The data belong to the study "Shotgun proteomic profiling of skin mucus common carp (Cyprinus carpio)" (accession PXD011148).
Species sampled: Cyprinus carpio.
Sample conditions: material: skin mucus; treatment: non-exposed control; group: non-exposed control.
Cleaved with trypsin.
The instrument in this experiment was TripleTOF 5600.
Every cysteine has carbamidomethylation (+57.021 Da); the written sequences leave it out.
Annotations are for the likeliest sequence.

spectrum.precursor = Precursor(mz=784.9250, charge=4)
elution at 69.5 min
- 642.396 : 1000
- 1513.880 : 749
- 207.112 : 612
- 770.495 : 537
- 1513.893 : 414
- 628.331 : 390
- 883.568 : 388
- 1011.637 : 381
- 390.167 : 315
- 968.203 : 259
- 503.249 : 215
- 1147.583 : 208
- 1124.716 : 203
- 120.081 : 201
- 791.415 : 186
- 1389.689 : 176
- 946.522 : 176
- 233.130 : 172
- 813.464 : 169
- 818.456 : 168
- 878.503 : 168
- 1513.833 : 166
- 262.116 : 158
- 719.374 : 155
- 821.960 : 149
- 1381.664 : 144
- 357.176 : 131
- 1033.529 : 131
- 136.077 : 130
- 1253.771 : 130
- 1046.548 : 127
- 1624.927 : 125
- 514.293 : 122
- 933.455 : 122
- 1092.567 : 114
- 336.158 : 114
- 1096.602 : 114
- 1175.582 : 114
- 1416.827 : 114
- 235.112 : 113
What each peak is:
* 642.396 = y5
* 770.495 = y6
* 883.568 = y7
* 1011.637 = y8
* 1124.716 = y9
* 1253.771 = y10
* 1416.827 = y11
* 1513.880 = y12
* 821.960 = y13^2
* 878.503 = y14^2
* 968.203 = y24^3
* 235.112 = b2
* 336.158 = b3
* 719.374 = b6
* 818.456 = b7
* 946.522 = b8
* 1033.529 = b9
* 1381.664 = b12
* 1624.927 = y13-H2O
* 813.464 = y13-NH3^2
* 933.455 = b16-H2O^2
* 1175.582 = b20-NH3^2
* 207.112 = a2
* 357.176 = int NLE
* 390.167 = int EPY
* 503.249 = int LEPY
* 120.081 = immonium F
* 136.077 = immonium Y
Putative peptide: SFTINRVQSSFNLEPYEIQIKPLREK - very high, 99%
Chemical formula: C142H226N38O42
Monoisotopic mass: 3135.6717 Da
Precursor error: -0.3 ppm
Explained intensity: 75%
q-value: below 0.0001
Protein: Wu:fk65c09 (A0A8C1LME1)
Species: Cyprinus carpio